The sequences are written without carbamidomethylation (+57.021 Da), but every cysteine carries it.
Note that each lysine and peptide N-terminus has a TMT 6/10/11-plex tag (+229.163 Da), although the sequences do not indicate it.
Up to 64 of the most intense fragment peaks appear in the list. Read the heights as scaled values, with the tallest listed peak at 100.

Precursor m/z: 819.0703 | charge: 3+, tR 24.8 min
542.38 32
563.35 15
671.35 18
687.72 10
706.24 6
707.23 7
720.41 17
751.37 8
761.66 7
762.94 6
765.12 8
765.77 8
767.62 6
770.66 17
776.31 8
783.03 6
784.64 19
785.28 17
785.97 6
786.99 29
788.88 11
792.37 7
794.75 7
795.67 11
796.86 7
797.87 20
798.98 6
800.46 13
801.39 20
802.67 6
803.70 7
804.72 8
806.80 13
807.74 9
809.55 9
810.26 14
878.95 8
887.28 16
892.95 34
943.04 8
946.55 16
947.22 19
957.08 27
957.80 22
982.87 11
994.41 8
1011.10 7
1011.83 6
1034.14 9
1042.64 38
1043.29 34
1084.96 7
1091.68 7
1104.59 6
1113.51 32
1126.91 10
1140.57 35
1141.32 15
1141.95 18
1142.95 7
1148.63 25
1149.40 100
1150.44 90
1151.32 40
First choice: GFEGSCSQKESEEGNPVR
Confidence: very strong, 99%
Modified residues: only the fixed ones | Theoretical neutral mass: 2454.1851 Da | Share of listed intensity explained: 28% | Bond coverage: 13 of 17 | Source protein: 17S U2 SnRNP complex component HTATSF1 (HTATSF1, O43719) | Organism: Homo sapiens | Observed mass: 2454.189 Da
Peak labels: y5 542.38; y6 671.35; y7 800.46; y8 887.28; y10 2+ 687.72; y11 2+ 751.37; y15 2+ 947.22; y17 2+ 1084.96; b3 563.35; b5 707.23; b9 2+ 720.41; b10 2+ 785.28; b12 2+ 892.95; b13 2+ 957.80; b15 2+ 1043.29; b16 2+ 1091.68; b17 2+ 1141.32; b15-H2O 2+ 1034.14

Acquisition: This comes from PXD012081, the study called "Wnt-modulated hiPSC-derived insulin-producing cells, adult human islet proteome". In terms of species, the sample is from Homo sapiens. Sample conditions: run type: fraction series; material: hiPSC-derived pancreatic endocrine cells and adult pancreatic islets (mixed in TMT pool); extract: basic pH reversed-phase peptide fraction. The proteins were cleaved with trypsin. Note that the data were acquired on Orbitrap Fusion with CID fragmentation. Fragment masses are of low resolution, good to about 0.5 m/z.